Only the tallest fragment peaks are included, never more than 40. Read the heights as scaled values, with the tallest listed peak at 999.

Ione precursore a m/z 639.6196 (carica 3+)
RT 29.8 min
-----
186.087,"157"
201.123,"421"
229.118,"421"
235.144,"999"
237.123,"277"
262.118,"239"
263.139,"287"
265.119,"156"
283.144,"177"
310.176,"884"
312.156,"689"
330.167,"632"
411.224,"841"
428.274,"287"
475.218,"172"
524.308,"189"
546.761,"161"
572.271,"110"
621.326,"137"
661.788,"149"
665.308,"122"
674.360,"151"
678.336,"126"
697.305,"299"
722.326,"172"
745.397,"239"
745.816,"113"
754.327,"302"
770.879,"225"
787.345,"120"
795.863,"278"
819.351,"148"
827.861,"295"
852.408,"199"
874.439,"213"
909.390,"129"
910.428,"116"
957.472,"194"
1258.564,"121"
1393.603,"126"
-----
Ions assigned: 674.36 y6; 745.40 y7 +A; 874.44 y8 +E; 546.76 y10(2+) +AM[Oxidation]; 661.79 y12(2+) +DD; 1393.60 y13 +A; 697.31 y13(2+); 754.33 y14(2+) +N; 827.86 y15(2+) +F; 909.39 y16(2+) +Y; 263.14 b2 +VY; 957.47 y9-64; 1258.56 y12-64; 665.31 y13-64(2+); 722.33 y14-64(2+); 745.82 y14-17(2+); 795.86 y15-64(2+); 819.35 y15-17(2+); 235.14 a2
Plausible peptides:
#1 VYFNADDAM[Oxidation]EANARGEK, 99%
Mass error: -0.0 ppm
Matched intensity: 41%
Backbone bonds with an ion: 9 of 16
Protein: Pyruvate, phosphate dikinase (ppd, Q8KBV0)
Position in protein: 433-449
Taxon: Chlorobaculum tepidum
Stretches of unproven order: A8-M9, N12-K17

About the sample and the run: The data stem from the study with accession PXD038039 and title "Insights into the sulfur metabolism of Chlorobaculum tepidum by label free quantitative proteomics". Organism(s): Chlorobaculum tepidum TLS. Experimental condition: material: extracellular sulfur globules; time: 20 hours post incubation. Peptides were produced with trypsin as the protease. For these spectra the fragmentation method was HCD.